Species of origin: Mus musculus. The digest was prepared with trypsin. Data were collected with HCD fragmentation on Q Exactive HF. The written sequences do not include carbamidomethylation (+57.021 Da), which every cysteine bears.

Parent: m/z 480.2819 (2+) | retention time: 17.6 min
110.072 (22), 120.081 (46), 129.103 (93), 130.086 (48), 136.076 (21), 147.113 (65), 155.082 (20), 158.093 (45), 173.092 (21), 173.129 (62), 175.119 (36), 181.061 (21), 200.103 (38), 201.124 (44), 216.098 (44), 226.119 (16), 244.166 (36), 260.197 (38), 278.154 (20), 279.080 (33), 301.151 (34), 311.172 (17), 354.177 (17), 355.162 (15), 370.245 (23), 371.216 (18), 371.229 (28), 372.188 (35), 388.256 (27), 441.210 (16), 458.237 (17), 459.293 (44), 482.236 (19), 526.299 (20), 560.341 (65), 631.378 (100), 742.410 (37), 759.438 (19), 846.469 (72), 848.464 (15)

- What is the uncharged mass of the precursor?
  958.549 Da, obtained as 2 × (m/z − 1.00728).

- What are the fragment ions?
  y1 = 147.113; y2 = 260.197; y3 = 388.256; y4 = 459.293; y5 = 560.341; y6 = 631.378; y7 = 759.438; y8 = 846.469; b2 = 201.124; y1-H2O = 129.103; y1-NH3 = 130.086; y3-H2O = 370.245; y3-NH3 = 371.229; y7-NH3 = 742.410; y7-H2O++ = 371.216; b3-H2O = 311.172; a2 = 173.129; internal AT-H2O = 155.082; internal AT = 173.092; internal QA = 200.103; internal SQ = 216.098; internal QAT = 301.151; internal QATA = 372.188

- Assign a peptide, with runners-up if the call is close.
  ISQATAQIK 0.99

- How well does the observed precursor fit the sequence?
  The expected m/z is 480.2796, making the error +4.7 ppm.